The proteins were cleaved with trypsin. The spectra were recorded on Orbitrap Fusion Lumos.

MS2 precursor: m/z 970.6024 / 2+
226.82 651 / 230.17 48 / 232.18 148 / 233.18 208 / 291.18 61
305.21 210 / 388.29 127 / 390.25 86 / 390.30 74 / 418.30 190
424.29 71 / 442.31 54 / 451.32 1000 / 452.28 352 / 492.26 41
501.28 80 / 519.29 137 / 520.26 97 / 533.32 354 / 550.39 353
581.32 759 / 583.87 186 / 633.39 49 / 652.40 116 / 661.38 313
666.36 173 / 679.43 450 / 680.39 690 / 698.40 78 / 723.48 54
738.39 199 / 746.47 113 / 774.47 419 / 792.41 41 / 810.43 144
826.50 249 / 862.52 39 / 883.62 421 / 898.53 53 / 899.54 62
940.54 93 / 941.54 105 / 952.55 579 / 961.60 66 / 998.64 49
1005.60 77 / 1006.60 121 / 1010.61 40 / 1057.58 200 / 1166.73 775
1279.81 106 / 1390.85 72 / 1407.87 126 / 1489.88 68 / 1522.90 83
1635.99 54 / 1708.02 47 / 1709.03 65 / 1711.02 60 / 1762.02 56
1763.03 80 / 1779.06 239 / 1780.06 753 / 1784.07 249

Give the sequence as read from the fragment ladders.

From precursor m/z 970.6024 and charge 2+, the neutral mass comes to 1939.190 Da.

y series (read from the C-terminus; start 19.018, water plus a proton):
y1 451.32: +432.30 = K(+304.21)
y2 883.62: +432.30 = K(+304.21)
y3 998.64: +115.02 = D
y5 1166.73: +168.09 = maybe A + P; order not shown
y6 1279.81: +113.08 = L/I
y7 1407.87: +128.06 = Q
y8 1522.90: +115.03 = D
Beyond the last y ion, up to the whole peptide (MH+): 417.30 = L/I with the terminal +304.21

b ladder as read from the N-terminus, with a proton (1.007) as the base:
b1 418.30: +417.29 = L/I with the terminal +304.21
b2 533.32: +115.02 = D
b3 661.38: +128.06 = Q
b4 774.47: +113.09 = L/I
b? 1057.58: +283.11 = an open gap
b? 1489.88: +432.30 = K(+304.21)
Remaining mass between the last b ion and MH+ - H2O: 432.31 = K(+304.21)

The steps fix (tmtpro)-LDQL[gap 168.09]DK(tmtpro)K(tmtpro), where a mass stands for residues that they leave open. L = Leu or Ile.

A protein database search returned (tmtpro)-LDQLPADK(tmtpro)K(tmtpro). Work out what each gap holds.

PA weighs 168.090, for the gap of 168.09.
Peptide mass: 1939.192 Da (calculated).

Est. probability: 99%
Labelled peaks: 451.32 y1, 1166.73 y5, 883.62 y2, 774.47 b4, 533.32 b2, 661.38 b3, 305.21 intact tag, 1057.58 b7, 418.30 b1, 583.87 y5++, 1407.87 y7, 746.47 a4, 1279.81 y6, 1522.90 y8, 390.30 a1, 1390.85 y7-NH3, 1489.88 b8, 961.60 p-H2O++, 633.39 a3, 998.64 y3